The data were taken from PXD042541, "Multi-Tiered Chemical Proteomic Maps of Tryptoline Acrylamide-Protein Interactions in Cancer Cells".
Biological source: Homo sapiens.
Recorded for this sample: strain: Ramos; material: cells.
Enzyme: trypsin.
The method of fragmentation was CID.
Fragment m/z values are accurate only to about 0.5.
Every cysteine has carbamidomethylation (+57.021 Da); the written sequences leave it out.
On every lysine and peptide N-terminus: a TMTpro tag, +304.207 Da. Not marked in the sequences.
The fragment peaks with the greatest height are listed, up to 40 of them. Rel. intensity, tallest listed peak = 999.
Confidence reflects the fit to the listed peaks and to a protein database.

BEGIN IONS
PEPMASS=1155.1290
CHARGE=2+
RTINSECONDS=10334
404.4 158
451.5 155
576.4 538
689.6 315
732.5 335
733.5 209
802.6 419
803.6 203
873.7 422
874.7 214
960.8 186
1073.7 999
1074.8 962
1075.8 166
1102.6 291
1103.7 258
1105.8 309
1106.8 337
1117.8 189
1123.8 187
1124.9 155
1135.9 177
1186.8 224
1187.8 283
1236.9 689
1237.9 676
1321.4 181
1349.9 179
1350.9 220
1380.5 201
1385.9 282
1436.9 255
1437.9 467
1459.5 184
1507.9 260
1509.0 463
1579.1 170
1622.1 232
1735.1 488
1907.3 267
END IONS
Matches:
  VGDLLASYIPEDEALMLR: secure, 99%
PTMs: only the fixed ones
Calculated monoisotopic mass: 2308.2309 Da
Precursor mass error: +5.4 ppm
Intensity explained: 52%
Backbone bonds with an ion: 9 of 17
Source protein: Sodium channel modifier 1 (SCNM1, Q9BWG6)
Location: 21-38
Neutral mass: 2308.243 Da
Order taken from the database: G2-D3, P10-D12, E13-R18
Peaks accounted for: 1073.7 y9; 1236.9 b9; 1237.9 b9 isotope; 576.4 b3; 873.7 b6; 802.6 b5; 732.5 y6; 689.6 b4; 1105.8 b8-H2O; 1507.9 y13; 1436.9 y12; 1186.8 y10; 874.7 b6 isotope; 803.6 b5 isotope; 1123.8 b8; 960.8 b7; 1349.9 y11; 404.4 b1; 1124.9 b8 isotope